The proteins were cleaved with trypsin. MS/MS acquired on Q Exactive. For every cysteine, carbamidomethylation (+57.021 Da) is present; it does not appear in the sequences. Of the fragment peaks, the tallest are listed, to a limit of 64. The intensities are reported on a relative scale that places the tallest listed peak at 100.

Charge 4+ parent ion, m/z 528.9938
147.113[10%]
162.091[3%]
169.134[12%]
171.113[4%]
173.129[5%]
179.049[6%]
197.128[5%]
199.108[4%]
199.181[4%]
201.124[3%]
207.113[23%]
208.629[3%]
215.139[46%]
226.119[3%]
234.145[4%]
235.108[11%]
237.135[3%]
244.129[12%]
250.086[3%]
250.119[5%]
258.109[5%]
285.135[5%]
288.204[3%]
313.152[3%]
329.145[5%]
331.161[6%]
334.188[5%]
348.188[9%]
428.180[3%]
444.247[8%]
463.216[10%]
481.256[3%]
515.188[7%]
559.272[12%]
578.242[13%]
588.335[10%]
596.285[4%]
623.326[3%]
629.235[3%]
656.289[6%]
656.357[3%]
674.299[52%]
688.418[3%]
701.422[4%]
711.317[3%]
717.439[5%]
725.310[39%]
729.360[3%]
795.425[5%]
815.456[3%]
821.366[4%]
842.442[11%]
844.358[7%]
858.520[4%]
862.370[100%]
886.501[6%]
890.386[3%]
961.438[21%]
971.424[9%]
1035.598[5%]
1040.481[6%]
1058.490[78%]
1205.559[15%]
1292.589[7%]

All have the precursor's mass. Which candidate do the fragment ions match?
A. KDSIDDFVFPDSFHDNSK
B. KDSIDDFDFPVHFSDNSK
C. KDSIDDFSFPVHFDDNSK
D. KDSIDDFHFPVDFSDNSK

KDSIDDFSFPVHFDDNSK (C). b and y ion matches: 12 for A, 12 for B, 18 for C and 12 for D.

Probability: 99%
Assignments:
* 147.113 = y_1+
* 234.145 = y_2+
* 348.188 = y_3+
* 463.216 = y_4+
* 578.242 = y_5+
* 725.310 = y_6+
* 862.370 = y_7+
* 961.438 = y_8+
* 1058.490 = y_9+
* 1205.559 = y_10+
* 1292.589 = y_11+
* 244.129 = b_2+
* 331.161 = b_3+
* 444.247 = b_4+
* 559.272 = b_5+
* 674.299 = b_6+
* 821.366 = b_7+
* 656.289 = b_17+++
* 844.358 = y_7-H2O+
* 1040.481 = y_9-H2O+
* 226.119 = b_2-H2O+
* 313.152 = b_3-H2O+
* 890.386 = b_8-H2O+
* 169.134 = int PV-CO
* 173.129 = int SI-CO
* 197.128 = int PV
* 201.124 = int SI
* 207.113 = int FS-CO
* 235.108 = int FS
* 237.135 = int VH
* 285.135 = int HF
* 334.188 = int PVH
* 481.256 = int FPVH
* 515.188 = int HFDD
* 596.285 = int PVHFD